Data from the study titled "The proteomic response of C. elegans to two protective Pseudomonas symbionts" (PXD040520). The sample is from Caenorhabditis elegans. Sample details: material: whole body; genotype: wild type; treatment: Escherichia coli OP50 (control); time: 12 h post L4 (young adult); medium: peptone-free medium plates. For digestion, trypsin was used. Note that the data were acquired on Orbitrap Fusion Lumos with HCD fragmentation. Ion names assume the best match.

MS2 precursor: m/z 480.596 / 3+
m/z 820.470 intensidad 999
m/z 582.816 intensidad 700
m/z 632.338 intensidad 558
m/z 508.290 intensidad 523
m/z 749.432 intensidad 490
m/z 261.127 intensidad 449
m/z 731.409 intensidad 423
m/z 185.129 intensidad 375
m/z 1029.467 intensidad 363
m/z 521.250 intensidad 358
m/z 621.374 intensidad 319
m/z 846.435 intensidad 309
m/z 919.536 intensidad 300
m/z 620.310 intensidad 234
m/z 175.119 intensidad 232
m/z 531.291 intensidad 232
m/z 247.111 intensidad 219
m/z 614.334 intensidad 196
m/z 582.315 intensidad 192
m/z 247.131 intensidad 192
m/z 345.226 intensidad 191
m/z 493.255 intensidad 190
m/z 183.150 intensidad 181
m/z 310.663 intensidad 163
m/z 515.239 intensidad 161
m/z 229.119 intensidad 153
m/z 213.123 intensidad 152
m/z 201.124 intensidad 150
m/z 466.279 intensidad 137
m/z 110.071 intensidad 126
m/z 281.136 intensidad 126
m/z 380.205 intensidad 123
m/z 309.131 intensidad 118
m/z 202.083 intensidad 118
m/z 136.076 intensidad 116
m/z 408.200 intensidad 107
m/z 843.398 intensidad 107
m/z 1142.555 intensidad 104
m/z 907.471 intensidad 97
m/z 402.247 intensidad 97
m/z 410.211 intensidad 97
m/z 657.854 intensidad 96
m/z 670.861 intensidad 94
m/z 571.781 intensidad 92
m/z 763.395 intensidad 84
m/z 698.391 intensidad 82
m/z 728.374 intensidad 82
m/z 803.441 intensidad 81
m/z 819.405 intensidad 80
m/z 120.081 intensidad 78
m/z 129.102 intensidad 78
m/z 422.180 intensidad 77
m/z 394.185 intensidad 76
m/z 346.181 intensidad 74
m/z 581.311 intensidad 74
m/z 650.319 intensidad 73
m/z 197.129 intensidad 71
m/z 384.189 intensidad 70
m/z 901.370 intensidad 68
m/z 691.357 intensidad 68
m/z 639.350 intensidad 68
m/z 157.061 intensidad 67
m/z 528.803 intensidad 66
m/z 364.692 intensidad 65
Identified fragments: y1 +R = 175.12, y3 +AV = 345.23, y4 +Y = 508.29, y5 +I = 621.37, y6 +Q = 749.43, y7 +A = 820.47, y8 +V = 919.54, y9 2+ +H = 528.80, y12 2+ +GGG = 614.33, y13 2+ +S = 657.85, b2 +(+26.02)-VS = 213.12, b5 +GGG = 384.19, b6 +H = 521.25, b6 2+ = 261.13, b7 +V = 620.31, b7 2+ = 310.66, b8 +A = 691.36, b8 2+ = 346.18, b9 +Q = 819.41, b9 2+ = 410.21, y7-NH3 = 803.44, a2 = 185.13, a6 = 493.26, internal SGG = 202.08, internal GGGH = 309.13, imm. H = 110.07, imm. Y = 136.08
Sequence: (+26.02)-VSGGGHVAQIYAVR, probability 0.45
Observed mass: 1438.766 Da